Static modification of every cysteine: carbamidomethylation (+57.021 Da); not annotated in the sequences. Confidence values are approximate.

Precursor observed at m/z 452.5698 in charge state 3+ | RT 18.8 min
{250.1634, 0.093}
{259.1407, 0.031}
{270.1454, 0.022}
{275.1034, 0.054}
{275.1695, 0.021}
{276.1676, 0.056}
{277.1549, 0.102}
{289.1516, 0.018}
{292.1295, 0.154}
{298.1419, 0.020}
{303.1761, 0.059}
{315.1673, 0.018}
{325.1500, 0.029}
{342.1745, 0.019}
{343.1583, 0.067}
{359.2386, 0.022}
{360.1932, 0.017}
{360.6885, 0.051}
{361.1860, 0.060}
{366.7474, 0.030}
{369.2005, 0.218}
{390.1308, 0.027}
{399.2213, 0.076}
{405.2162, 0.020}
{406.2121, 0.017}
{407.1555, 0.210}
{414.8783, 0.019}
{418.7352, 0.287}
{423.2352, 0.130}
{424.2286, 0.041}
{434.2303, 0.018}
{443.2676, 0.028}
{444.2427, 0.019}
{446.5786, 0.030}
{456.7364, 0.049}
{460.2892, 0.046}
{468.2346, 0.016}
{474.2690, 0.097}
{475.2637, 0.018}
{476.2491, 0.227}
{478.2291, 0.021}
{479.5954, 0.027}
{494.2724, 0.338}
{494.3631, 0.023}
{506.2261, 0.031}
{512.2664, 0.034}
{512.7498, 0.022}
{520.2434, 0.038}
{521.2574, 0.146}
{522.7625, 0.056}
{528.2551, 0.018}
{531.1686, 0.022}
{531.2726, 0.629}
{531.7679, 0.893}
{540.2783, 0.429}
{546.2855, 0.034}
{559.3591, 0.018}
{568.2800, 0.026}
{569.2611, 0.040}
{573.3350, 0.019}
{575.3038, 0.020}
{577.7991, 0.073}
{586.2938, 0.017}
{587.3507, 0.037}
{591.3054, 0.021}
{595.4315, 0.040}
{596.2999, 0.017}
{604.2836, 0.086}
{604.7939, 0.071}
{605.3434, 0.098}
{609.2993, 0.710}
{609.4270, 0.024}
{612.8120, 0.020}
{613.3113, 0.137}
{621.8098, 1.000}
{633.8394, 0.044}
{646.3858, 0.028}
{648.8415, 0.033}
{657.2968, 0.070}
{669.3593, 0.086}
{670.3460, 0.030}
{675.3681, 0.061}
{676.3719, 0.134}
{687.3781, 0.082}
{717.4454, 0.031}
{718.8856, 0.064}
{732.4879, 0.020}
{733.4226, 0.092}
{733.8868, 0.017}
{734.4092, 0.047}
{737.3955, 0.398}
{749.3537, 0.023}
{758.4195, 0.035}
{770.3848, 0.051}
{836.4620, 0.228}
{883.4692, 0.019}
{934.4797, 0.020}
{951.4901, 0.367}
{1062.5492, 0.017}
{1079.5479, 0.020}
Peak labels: {"y2": 276.1676, "b2": 277.1549, "internal YQ": 292.1295, "internal KDA": 315.1673, "y6-H2O^2+": 360.1932, "y6-NH3^2+": 360.6885, "y6^2+": 369.2005, "b3": 405.2162, "y3-NH3": 406.2121, "internal YQD": 407.1555, "y10^3+": 414.8783, "y7^2+": 418.7352, "y3": 423.2352, "y8^2+": 476.2491, "y4": 494.2724, "internal YQDV": 506.2261, "b4": 520.2434, "y9-H2O^2+": 531.2726, "b9-H2O^2+": 531.7679, "y9^2+": 540.2783, "y5": 609.2993, "y10^2+": 621.8098, "y6": 737.3955, "y7": 836.4620, "y8": 951.4901, "y9": 1079.5479}
Proposed peptide: LYQDVKDAFTR
Estimated confidence: 0.99
Elemental formula: C61H94N16O19
Share of listed intensity explained: 67%
Bonds covered: 9 of 10
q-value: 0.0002
Protein: Uncharacterized protein (MXAN_2454, Q1D9J9)
Position in protein: 68-78
Taxon: Myxococcus xanthus
Peptide ends: one end was not made by the enzyme

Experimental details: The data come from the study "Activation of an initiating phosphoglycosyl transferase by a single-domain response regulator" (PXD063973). The origin of the sample is Myxococcus xanthus DK 1622. Conditions of this sample: strain: DK1622 background; material: cells. The protease here was trypsin. Mass spectrometer: Orbitrap Exploris 480. Fragmentation method: HCD.